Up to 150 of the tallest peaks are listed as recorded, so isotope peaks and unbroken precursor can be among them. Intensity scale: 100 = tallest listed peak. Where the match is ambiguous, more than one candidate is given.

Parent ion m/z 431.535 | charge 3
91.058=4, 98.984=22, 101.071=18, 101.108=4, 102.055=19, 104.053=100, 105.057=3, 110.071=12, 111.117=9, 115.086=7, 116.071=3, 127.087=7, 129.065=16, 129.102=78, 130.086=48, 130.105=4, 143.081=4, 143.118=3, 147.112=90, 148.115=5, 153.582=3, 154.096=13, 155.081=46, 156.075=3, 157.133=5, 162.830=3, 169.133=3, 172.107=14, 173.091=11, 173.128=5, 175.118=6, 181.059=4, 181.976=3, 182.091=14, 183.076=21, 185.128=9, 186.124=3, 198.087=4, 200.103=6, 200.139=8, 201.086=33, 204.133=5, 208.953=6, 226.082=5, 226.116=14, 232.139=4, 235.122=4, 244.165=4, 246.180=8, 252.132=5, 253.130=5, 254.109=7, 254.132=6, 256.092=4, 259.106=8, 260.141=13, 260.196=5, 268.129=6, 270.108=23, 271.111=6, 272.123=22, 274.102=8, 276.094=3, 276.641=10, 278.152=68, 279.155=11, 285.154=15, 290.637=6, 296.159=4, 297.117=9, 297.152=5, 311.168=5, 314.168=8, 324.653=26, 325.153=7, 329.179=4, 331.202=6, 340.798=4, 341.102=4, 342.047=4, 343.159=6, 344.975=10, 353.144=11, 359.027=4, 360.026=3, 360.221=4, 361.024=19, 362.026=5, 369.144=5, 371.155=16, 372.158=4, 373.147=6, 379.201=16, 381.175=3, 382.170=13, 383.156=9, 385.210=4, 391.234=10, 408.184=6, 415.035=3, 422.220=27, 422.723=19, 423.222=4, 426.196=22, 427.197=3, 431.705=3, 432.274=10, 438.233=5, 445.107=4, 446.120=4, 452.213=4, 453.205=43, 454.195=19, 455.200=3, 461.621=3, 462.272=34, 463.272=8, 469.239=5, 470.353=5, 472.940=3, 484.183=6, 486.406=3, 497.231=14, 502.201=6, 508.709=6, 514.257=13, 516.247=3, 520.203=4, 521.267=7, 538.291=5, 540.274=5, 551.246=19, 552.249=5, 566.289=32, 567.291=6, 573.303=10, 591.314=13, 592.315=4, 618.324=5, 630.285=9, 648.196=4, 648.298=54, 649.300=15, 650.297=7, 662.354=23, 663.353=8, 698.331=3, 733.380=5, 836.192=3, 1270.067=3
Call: AKEANMPGDTMK
P(correct): 0.99
Mods: none
Molecular formula: C52H89N15O19S2
Monoisotopic mass: 1291.5901 Da
Explained intensity: 41%
Cleavages seen: 8 of 11
Neutral mass: 1291.583 Da
Residues whose order the peaks leave open: A1-K2, A4-N5, G8-D9
Ion assignments: 104.053 M immonium; 147.112 y1; 129.102 y1-H2O; 278.152 y2; 648.298 y6; 130.086 y1-NH3; 324.653 y6++; 270.108 internal-PGD; 551.246 y5; 102.055 E immonium; 371.155 internal-PGDT; 379.201 y3; 649.300 y6 isotope; 497.231 b5-NH3; 514.257 b5; 260.141 y2-H2O; 279.155 y2 isotope; 630.285 y6-H2O; 200.139 b2; 274.102 internal-GDT; 325.153 y6++ isotope; 271.111 internal-PGD isotope; 311.168 b3-H2O; 148.115 y1 isotope; 552.249 y5 isotope; 329.179 b3; 130.105 y1-H2O isotope; 372.158 internal-PGDT isotope; 101.108 K immonium; 256.092 internal-GDT-H2O; 105.057 M immonium isotope

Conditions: Organism(s): Nitrospira moscoviensis. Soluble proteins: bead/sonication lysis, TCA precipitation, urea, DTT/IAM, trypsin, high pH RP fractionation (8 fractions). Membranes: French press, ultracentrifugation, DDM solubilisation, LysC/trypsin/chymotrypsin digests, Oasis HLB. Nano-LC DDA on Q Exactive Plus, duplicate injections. Sample conditions: run type: fraction series; strain: M-1; genome: NZ_CP011801.1; material: cells; medium: NOB mineral salts medium with nitrite; setting: membrane bioreactor, steady state; extract: soluble protein fraction, high pH reversed-phase fractionated; fraction: high pH fraction 2. Digestion of the proteins employed trypsin.